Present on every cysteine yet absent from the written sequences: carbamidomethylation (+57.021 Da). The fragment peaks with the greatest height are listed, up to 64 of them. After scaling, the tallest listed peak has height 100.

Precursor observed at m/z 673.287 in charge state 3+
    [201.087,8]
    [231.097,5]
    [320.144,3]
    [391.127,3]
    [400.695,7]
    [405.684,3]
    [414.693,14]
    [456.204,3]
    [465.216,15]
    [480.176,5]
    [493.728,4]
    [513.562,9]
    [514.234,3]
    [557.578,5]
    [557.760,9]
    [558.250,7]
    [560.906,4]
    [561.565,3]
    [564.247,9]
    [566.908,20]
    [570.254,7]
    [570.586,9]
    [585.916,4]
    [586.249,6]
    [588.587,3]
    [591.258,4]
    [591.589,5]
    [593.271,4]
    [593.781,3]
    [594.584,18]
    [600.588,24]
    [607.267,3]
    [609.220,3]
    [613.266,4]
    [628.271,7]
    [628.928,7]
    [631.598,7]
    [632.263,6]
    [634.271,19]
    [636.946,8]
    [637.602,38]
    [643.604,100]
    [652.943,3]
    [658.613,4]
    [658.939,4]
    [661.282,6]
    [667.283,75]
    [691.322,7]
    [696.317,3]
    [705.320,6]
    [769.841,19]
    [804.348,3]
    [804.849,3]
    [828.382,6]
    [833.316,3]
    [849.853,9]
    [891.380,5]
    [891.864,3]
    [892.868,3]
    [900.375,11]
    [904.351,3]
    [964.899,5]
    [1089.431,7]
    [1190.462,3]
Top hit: SVRCTSHTGQASHECTEA
Confidence: near certain, 99%
Elemental formula: C77H124N28O32S2
Share of listed intensity explained: 40%
Measured neutral mass: 2016.839 Da
Peak labels: p-H2O^3 = 667.283; b(14)^2 = 769.841; b(8)^2 = 465.216; b(7)^2 = 414.693; b(16)^2 = 900.375; b(15)^2 = 849.853; b(10)^2 = 557.760; y(2)-H2O = 201.087; b(12)-NH3^2 = 628.271; y(10) = 1089.431; b(6) = 691.322; b(13)^2 = 705.320; b(7) = 828.382; y(4) = 480.176; b(16)-H2O^2 = 891.380; b(17)^2 = 964.899; b(11)^2 = 593.271; b(9)^2 = 493.728; b(7)-H2O^2 = 405.684; y(3) = 320.144; b(13)-H2O^2 = 696.317; y(5) = 609.220; y(8) = 904.351; internal-ECT = 391.127; b(8)-H2O^2 = 456.204; y(7) = 833.316; y(11) = 1190.462; b(16)-NH3^2 = 891.864

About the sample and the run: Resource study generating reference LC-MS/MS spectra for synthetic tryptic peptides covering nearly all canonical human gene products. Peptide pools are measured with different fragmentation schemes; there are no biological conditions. The sample: run type: standard. Frag. method: HCD. Material: synthetic peptides.